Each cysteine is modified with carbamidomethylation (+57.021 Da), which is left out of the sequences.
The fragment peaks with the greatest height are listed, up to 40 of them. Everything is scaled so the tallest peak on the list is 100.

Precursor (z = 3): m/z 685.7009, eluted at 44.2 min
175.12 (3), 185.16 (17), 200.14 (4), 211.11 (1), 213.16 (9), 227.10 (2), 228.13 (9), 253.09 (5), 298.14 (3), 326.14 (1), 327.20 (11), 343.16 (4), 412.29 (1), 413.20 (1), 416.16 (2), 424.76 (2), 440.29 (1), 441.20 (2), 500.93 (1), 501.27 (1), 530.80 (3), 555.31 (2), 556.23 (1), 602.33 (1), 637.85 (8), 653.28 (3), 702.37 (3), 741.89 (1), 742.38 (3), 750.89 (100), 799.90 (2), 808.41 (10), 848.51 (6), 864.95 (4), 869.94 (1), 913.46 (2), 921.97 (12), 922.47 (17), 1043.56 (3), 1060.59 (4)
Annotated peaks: y1 +R at 175.12 | y7 at 848.51 | y7++ at 424.76 | y9 +PD at 1060.59 | y9++ at 530.80 | y10++ +E(me) at 602.33 | y11++ +A at 637.85 | y12++ +E at 702.37 | y13++ +P at 750.89 | y14++ +D at 808.41 | y15++ +L at 864.95 | y16++ +N at 921.97 | b2 +VI at 213.16 | b3 +N at 327.20 | b4 +L at 440.29 | b5 +D at 555.31 | y9-NH3 at 1043.56 | y13-H2O++ at 741.89 | y13-NH3++ at 742.38 | y14-NH3++ at 799.90 | y16-NH3++ at 913.46 | a2 at 185.16 | a4 at 412.29 | internal-IN-CO at 200.14 | internal-PE at 227.10 | internal-IN at 228.13 | internal-PEA at 298.14 | internal-NLD at 343.16 | internal-PEAE(me) at 441.20 | internal-PEAE(me)PD at 653.28 | y16++ 13C at 922.47
What it could be:
1. VINLDPEAE(me)PDIYGAIRR | good
Modifications: methylation on E9; Chemical formula: C91H147N25O29; Precursor mass error: +0.6 ppm; Cleavages seen: 10 of 17; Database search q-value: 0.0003; From protein: Phosphoenolpyruvate carboxykinase (ATP) (pckA, A0A2D3L7E1); Position in protein: 286-303; Observed mass: 2054.081 Da; Order taken from the database: V1-I2, P10-D11, I12-R17

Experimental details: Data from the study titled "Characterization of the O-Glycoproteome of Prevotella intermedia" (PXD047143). Species sampled: Prevotella intermedia ATCC 25611 = DSM 20706. Recorded for this sample: strain: ATCC 25611. Proteolysis: trypsin. The spectra were recorded on Orbitrap Fusion Lumos.